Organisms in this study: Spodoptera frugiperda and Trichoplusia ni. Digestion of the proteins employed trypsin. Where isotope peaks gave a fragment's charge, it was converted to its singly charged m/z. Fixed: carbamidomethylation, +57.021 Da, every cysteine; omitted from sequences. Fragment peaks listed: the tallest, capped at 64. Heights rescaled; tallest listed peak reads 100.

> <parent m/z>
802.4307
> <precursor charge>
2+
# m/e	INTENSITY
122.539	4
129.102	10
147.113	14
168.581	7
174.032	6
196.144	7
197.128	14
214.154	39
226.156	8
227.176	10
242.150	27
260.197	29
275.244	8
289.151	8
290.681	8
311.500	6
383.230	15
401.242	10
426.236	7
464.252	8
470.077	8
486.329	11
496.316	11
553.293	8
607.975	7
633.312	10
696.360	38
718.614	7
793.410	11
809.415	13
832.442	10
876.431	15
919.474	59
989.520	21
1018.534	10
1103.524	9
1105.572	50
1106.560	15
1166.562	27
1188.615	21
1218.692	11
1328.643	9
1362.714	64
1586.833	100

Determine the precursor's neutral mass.
1602.847 Da, obtained as 2 × (m/z − 1.00728).

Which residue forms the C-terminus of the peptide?
K, that is, lysine.

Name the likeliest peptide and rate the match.
QLGSLSVSAKEEDIK [very strong]

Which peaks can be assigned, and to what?
y_1-H2O = 129.102, y_1 = 147.113, a_2 = 214.154, b_2 = 242.150, y_2 = 260.197, y_10(2+) = 553.293, y_5 = 633.312, y_7 = 832.442, y_8 = 919.474, y_9 = 1018.534, y_10 = 1105.572, y_13 = 1362.714

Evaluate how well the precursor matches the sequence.
A theoretical m/z of 802.4305 puts the error at +0.2 ppm.